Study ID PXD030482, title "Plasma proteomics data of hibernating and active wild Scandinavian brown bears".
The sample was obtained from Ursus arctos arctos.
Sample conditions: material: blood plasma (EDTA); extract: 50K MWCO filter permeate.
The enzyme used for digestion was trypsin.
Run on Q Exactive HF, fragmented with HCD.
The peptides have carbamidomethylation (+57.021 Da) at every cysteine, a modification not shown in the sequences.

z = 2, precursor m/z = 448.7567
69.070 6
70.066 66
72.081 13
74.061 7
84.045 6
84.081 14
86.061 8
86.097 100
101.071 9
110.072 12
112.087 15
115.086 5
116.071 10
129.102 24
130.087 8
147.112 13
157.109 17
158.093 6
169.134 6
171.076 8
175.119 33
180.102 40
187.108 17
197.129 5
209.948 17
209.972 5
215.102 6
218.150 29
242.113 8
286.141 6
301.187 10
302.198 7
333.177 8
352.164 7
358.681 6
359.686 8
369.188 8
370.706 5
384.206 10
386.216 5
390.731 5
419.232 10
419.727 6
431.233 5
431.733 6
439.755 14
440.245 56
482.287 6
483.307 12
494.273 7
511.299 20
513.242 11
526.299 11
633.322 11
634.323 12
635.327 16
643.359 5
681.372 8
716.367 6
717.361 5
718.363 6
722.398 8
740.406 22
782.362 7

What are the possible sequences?
RPSGIPNR, 0.90

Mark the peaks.
70.066 (immonium P); 86.097 (immonium L/I); 112.087 (immonium R-NH3); 157.109 (y1-H2O); 158.093 (y1-NH3); 175.119 (y1); 242.113 (int(PSG)); 369.188 (y3-NH3); 370.706 (y7++); 386.216 (y3); 439.755 (precursor-H2O++); 440.245 (precursor-NH3++); 483.307 (a5); 494.273 (b5-NH3); 511.299 (b5); 643.359 (y6); 722.398 (b7); 740.406 (y7)